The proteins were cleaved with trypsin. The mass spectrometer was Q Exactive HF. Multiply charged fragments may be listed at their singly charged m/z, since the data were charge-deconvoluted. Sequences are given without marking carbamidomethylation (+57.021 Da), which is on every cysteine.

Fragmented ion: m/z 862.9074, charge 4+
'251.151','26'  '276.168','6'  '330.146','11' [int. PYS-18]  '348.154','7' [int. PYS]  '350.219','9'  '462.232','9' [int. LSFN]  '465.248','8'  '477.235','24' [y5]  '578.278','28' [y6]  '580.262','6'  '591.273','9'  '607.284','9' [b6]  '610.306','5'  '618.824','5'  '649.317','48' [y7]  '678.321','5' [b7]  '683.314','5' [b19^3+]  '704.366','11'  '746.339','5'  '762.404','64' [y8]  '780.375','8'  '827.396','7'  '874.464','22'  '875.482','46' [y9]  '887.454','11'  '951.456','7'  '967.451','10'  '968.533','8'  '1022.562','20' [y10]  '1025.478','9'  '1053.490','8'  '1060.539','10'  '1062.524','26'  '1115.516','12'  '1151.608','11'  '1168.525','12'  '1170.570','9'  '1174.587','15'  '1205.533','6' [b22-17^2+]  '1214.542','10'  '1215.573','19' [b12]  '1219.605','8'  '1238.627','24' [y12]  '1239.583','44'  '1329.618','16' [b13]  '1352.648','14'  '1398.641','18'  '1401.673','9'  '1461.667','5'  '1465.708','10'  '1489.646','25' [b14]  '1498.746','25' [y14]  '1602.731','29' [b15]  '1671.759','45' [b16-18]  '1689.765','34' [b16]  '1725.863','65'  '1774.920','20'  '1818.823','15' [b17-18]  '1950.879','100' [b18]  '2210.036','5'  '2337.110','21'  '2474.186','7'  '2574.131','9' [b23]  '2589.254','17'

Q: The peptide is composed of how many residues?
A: The peptide has 32 residues.

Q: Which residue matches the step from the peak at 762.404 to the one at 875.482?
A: Peak-to-peak difference 113.078; matches leucine or isoleucine (L/I), residue mass 113.084.

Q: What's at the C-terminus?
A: Lysine [K].

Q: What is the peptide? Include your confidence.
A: PSHAVDAHTAEVNCLSFNPYSEFILATGSADK (prob. 0.98)

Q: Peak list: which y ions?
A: y5, y6, y7, y8, y9, y10, y12 and y14.

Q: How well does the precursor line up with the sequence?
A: m/z calculated: 862.9083. Resulting error: -1.1 ppm.